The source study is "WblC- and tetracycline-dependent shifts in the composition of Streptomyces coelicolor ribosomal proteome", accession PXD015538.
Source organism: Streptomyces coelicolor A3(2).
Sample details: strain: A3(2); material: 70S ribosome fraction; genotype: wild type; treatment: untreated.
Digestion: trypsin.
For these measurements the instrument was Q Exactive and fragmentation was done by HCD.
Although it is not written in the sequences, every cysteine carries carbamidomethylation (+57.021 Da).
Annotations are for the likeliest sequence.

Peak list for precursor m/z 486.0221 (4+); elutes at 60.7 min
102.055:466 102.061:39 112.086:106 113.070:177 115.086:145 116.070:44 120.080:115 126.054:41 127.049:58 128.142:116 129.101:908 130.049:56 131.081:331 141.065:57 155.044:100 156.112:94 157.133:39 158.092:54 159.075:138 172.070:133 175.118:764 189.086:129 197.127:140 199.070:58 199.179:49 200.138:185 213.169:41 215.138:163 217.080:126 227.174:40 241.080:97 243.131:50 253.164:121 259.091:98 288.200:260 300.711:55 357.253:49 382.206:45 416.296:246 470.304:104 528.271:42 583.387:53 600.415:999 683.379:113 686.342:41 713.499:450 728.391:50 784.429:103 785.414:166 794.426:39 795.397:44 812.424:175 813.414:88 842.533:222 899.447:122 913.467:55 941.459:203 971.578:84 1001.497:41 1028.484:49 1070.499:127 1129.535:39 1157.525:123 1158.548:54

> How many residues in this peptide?
Number of residues: 17.

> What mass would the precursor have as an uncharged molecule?
That works out to 1940.059 Da: (m/z − 1.00728) × 4.

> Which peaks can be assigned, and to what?
y1 +R (175.12), y2 +L (288.20), y3 +K (416.30), y5 +LA (600.42), y5^2 (300.71), y6 +L (713.50), y6^2 (357.25), y7 +E (842.53), y8 +E (971.58), b2 +AS (159.08), b6 (686.34), y1-17 (158.09), y3-17^2 (200.14), y4-17 (470.30), y5-17 (583.39), b2-18 (141.07), a2 (131.08), GN internal (172.07), SE-28 internal (189.09), SE-18 internal (199.07), LL-28 internal (199.18), EL-28 internal (215.14), SE internal (217.08), LL internal (227.17), EE-18 internal (241.08), EL internal (243.13), EE internal (259.09), ELRE internal (528.27), imm E (102.06), imm R-17 (112.09)

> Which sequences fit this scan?
ASELRELGNEELLAKLR, 99%